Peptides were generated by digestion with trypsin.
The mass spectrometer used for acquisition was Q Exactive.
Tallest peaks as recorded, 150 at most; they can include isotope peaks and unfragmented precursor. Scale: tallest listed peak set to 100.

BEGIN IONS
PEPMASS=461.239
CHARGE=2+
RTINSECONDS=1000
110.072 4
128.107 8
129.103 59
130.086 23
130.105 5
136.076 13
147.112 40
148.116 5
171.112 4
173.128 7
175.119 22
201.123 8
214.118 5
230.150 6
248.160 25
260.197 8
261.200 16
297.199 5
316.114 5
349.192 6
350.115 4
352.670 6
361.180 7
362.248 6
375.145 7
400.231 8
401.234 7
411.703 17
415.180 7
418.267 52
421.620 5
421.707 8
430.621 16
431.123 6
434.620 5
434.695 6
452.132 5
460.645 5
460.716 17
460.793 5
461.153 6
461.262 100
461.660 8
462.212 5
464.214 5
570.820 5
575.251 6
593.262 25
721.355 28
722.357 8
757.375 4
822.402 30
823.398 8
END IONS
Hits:
  VTKEDAMK, probability 99%
Modifications: none | Chemical formula: C38H68N10O14S | Monoisotopic mass: 920.4637 Da | Matched intensity: 41% | Backbone bonds with an ion: 6 of 7 | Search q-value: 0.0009 | Measured neutral mass: 920.463 Da | Order taken from the database: A6-M7
Peak labels: y1-H2O 129.103, y1-NH3 130.086, y1-H2O isotope 130.105, y1 147.112, y1 isotope 148.116, a2 173.128, b2 201.123, int EDA 316.114, y3 349.192, y6-NH3++ 352.670, y6++ 361.180, y7++ 411.703, y4 464.214, y5-H2O 575.251, y5 593.262, y6 721.355, y6 isotope 722.357, y7 822.402